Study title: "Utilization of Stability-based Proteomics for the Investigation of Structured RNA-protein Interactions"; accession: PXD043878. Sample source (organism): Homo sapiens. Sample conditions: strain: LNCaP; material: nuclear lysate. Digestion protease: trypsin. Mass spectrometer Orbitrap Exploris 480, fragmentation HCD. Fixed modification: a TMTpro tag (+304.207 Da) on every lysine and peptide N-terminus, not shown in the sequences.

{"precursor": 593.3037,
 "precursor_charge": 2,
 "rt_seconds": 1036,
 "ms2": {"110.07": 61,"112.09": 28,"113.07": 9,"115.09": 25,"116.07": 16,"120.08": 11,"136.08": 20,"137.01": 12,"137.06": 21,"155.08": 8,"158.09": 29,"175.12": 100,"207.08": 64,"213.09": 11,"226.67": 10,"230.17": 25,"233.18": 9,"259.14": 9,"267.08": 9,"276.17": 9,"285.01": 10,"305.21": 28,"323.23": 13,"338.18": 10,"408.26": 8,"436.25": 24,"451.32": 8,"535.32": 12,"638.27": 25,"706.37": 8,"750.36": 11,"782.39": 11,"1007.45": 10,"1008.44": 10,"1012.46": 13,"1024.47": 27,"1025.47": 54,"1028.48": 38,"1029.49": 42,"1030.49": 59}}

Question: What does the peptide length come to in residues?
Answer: 8 residues.

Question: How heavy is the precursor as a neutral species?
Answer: The value is 1184.593 Da, the product of (m/z − 1.00728) and 2.

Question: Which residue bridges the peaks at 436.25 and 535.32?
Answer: A residue mass of 99.07, that of valine (V), matches the observed gap of 99.07.

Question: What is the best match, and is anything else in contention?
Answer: MVSGCQTR
How sure: 99%
Close rivals: none in contention

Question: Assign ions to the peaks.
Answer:
112.09 → imm R-17
158.09 → y1-17
175.12 → y1
259.14 → y2-17
276.17 → y2
305.21 → whole tag
408.26 → a1
436.25 → b1
535.32 → b2
750.36 → y7
782.39 → b5